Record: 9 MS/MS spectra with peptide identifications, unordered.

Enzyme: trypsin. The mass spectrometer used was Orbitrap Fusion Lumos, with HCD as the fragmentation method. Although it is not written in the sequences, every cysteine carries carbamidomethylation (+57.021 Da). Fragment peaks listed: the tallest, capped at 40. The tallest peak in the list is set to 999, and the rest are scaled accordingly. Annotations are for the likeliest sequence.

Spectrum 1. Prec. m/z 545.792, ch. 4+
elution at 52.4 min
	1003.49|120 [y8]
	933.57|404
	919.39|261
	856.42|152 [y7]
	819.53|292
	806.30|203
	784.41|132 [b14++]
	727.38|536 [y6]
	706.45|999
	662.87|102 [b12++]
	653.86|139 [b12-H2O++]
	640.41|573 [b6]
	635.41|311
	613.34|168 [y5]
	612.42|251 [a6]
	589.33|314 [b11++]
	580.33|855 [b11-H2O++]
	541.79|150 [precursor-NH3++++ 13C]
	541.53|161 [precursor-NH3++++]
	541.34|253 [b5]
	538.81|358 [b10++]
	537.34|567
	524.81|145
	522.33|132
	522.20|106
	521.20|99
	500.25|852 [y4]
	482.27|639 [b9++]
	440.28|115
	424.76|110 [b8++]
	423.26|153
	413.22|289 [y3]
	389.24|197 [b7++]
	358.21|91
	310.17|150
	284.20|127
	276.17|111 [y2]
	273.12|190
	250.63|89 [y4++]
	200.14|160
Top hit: RGTLLVHADLTFENLSHTR
Probability correct: 99%
Other candidates: nothing close
Modified residues: none
Matched intensity: 59%
Backbone bonds with an ion: 13 of 18

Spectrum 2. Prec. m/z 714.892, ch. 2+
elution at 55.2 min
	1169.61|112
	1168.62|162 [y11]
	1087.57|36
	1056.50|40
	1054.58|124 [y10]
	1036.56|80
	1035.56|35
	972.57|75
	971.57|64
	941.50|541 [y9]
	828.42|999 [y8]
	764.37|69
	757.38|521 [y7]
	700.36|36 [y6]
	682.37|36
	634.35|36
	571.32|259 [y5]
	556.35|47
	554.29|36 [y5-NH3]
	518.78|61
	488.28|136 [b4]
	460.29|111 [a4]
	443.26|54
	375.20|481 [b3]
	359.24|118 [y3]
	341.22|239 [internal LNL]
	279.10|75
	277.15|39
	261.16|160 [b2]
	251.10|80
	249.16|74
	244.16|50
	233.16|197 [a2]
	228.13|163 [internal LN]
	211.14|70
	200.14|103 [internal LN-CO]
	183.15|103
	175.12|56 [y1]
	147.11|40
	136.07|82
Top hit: FLNLIAGEPDIAR
Probability correct: 99%
Other candidates: nothing close
Modified residues: none
Matched intensity: 77%
Backbone bonds with an ion: 9 of 12

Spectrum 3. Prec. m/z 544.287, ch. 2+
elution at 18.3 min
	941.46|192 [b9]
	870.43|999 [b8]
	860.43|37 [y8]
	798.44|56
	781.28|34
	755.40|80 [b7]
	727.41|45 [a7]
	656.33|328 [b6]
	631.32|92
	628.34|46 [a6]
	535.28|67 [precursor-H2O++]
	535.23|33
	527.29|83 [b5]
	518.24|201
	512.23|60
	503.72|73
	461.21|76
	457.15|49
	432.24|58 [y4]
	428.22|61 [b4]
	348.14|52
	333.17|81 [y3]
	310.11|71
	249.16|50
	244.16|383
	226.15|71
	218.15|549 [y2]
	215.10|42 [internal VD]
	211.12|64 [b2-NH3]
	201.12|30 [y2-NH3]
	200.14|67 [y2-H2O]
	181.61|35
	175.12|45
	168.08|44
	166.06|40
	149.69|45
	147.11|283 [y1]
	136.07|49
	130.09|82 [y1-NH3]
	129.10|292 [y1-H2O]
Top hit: ARAEVEVDAK
Probability correct: 99%
Other candidates: nothing close
Modified residues: none
Matched intensity: 69%
Backbone bonds with an ion: 7 of 9

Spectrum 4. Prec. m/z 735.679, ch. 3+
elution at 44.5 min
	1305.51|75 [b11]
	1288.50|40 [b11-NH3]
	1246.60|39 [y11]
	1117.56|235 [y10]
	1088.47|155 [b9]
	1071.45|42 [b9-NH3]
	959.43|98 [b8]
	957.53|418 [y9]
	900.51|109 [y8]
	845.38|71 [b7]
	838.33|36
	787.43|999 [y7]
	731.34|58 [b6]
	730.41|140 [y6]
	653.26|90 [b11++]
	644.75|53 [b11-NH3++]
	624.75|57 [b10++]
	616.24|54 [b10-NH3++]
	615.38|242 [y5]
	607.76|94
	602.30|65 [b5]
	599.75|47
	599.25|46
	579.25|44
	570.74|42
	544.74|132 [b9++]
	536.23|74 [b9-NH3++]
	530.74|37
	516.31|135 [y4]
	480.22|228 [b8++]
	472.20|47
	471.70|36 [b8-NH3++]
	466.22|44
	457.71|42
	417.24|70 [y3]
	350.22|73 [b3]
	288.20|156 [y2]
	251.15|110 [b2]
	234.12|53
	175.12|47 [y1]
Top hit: LHVHDENNECGIGDVVEIR
Probability correct: 99%
Other candidates: nothing close
Modified residues: only the fixed ones
Matched intensity: 88%
Backbone bonds with an ion: 16 of 18

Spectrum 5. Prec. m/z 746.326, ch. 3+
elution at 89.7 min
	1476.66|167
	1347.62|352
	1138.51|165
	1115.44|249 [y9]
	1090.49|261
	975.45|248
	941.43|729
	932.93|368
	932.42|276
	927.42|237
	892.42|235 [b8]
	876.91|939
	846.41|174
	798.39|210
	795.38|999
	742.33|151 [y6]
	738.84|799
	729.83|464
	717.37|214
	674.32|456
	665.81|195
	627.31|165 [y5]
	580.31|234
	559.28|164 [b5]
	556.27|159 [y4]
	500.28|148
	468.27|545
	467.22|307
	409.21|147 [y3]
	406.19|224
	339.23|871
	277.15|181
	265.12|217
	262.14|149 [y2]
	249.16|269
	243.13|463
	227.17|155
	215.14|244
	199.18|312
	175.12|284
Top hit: SPNIFFADVMDEEDAFFDK
Probability correct: 90%
Other candidates: nothing close
Modified residues: none
Matched intensity: 11%
Backbone bonds with an ion: 8 of 18

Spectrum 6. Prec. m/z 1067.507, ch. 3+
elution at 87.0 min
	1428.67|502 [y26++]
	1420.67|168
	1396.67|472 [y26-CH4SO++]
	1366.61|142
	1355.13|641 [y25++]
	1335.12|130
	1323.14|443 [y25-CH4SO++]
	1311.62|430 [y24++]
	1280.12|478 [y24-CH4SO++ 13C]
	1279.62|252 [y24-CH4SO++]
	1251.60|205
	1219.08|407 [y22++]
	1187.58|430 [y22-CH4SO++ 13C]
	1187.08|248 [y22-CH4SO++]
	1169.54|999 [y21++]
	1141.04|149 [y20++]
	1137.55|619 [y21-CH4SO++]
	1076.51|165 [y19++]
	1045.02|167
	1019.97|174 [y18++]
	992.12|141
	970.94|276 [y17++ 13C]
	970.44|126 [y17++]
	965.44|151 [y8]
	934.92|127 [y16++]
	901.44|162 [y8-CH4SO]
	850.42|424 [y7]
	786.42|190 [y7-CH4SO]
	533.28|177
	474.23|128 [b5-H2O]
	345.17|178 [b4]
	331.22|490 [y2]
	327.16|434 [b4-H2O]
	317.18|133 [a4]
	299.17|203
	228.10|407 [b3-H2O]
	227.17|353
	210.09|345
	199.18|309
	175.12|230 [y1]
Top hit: GTSVFSGQVGELVASELCTVVDDGTM[+15.9949]VDRR
Probability correct: 90%
Other candidates: nothing close
Modified residues: oxidation on M26
Matched intensity: 81%
Backbone bonds with an ion: 14 of 29

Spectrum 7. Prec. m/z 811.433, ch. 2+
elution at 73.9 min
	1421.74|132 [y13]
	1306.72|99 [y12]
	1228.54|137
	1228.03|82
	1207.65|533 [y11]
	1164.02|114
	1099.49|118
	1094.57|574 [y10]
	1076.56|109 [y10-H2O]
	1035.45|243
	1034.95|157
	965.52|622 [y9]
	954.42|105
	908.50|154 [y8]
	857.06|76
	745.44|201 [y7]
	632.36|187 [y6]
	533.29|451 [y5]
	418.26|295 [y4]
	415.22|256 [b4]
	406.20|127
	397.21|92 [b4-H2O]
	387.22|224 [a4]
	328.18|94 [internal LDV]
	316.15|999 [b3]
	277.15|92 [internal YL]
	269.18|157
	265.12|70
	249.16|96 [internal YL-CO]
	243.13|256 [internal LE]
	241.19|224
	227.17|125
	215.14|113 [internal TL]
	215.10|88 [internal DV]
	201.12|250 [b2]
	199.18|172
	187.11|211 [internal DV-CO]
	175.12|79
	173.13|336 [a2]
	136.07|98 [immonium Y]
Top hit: SLDVLEGYLVDGTLK
Probability correct: 99%
Other candidates: nothing close
Modified residues: none
Matched intensity: 77%
Backbone bonds with an ion: 10 of 14

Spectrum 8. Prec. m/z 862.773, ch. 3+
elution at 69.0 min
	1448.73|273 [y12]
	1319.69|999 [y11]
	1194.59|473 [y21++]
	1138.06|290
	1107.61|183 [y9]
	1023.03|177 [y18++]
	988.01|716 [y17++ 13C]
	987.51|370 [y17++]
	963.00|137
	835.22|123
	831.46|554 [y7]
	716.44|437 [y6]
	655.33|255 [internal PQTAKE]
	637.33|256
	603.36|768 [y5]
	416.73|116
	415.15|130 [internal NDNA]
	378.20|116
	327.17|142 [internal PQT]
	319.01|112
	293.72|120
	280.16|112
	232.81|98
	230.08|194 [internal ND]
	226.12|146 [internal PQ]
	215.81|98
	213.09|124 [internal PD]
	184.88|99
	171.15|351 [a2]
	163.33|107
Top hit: VVNDNAPQTAKEPDYLDIPAFLR
Probability correct: 90%
Other candidates: nothing close
Modified residues: none
Matched intensity: 78%
Backbone bonds with an ion: 9 of 22

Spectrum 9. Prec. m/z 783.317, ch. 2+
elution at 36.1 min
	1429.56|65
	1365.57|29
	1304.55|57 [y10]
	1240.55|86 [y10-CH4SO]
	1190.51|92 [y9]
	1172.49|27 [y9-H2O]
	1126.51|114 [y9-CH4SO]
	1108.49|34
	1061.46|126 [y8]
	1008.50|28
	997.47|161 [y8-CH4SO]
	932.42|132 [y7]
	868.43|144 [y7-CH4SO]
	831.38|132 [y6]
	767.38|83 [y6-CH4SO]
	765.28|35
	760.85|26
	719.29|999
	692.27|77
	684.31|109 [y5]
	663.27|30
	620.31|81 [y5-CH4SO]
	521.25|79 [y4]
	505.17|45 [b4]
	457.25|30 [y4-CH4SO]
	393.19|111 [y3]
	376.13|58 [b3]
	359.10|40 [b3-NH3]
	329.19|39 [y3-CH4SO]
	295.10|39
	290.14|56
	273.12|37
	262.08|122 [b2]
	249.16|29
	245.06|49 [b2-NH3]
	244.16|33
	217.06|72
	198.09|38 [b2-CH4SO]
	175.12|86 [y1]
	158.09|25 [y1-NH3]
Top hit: M[+15.9949]NNEETFYQAM[+15.9949]R
Probability correct: 99%
Other candidates: nothing close
Modified residues: oxidation on M1 and oxidation on M11
Matched intensity: 57%
Backbone bonds with an ion: 9 of 11